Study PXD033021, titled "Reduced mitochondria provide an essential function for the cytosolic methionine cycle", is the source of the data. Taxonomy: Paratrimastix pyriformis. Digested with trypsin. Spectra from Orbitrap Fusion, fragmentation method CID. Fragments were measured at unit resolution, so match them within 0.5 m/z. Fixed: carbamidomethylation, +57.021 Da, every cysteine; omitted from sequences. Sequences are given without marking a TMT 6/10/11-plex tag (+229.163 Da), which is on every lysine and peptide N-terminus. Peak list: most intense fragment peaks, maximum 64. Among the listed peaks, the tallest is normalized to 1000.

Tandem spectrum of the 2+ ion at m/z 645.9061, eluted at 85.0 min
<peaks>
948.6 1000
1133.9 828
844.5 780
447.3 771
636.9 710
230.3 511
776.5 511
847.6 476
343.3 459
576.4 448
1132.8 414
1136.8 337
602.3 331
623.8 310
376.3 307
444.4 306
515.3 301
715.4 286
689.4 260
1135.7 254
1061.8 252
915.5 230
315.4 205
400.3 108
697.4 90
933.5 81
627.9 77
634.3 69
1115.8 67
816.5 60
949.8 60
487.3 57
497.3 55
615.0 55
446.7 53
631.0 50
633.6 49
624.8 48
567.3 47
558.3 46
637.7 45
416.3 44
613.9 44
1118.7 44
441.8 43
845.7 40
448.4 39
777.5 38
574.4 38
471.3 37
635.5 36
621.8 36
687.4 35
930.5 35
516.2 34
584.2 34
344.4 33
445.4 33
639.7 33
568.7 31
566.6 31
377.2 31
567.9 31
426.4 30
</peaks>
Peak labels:
948.6	y7
844.5	b6
447.3	y2
636.9	parent-H2O 2+
776.5	y5
847.6	y6
343.3	b1
576.4	y3
602.3	b4
376.3	y1
444.4	b2
515.3	b3
715.4	b5
689.4	y4
915.5	b7
315.4	a1
697.4	b5-H2O
816.5	a6
949.8	y7 isotope
487.3	a3
497.3	b3-H2O
558.3	y3-H2O
416.3	a2
845.7	b6 isotope
448.4	y2 isotope
777.5	y5 isotope
574.4	a4
687.4	a5
930.5	y7-H2O
516.2	b3 isotope
445.4	b2 isotope
377.2	y1 isotope
426.4	b2-H2O
Peptide call: LTASLEAK (firm)
Mods: only the fixed ones
Intensity explained: 67%
Bonds covered: 7 of 7
Protein: TFIIS N-terminal domain-containing protein (PAPYR_9620, A0ABQ8U820)
Organism: Paratrimastix pyriformis
Observed mass: 1289.798 Da
Residues the ladder does not order: none